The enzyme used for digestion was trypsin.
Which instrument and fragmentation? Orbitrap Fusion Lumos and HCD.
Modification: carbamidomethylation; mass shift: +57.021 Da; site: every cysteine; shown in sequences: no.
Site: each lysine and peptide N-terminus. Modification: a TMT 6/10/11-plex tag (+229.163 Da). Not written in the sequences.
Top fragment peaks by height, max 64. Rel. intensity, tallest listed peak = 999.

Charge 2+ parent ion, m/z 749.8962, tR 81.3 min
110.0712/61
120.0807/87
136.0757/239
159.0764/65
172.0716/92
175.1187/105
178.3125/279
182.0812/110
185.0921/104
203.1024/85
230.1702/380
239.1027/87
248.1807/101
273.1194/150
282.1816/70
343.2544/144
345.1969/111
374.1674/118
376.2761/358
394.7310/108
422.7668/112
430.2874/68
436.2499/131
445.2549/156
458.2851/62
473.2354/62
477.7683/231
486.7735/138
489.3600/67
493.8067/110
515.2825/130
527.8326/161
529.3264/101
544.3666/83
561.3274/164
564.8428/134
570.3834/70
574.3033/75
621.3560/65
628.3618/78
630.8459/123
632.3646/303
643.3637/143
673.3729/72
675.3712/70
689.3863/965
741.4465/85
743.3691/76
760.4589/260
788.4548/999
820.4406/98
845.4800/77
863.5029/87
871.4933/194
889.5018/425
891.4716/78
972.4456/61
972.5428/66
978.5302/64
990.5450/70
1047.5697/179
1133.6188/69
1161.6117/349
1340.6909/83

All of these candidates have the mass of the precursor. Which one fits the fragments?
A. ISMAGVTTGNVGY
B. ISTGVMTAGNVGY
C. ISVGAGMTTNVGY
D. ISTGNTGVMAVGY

Candidate A.

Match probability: 0.99
What each peak is:
mz,ion
136.0757,Imm-Y
159.0764,int(TG)
172.0716,int(GN)
182.0812,y1
185.0921,int(TT-H2O)
203.1024,int(TT)
230.1702,cleaved tag
239.1027,y2
273.1194,int(TGN)
343.2544,b1
374.1674,int(TTGN)
430.2874,b2
561.3274,b3
632.3646,b4
689.3863,b5
760.4589,a6
788.4548,b6
871.4933,b7-H2O
889.5018,b7
972.5428,b8-H2O
990.5450,b8
1047.5697,b9
1133.6188,a10
1161.6117,b10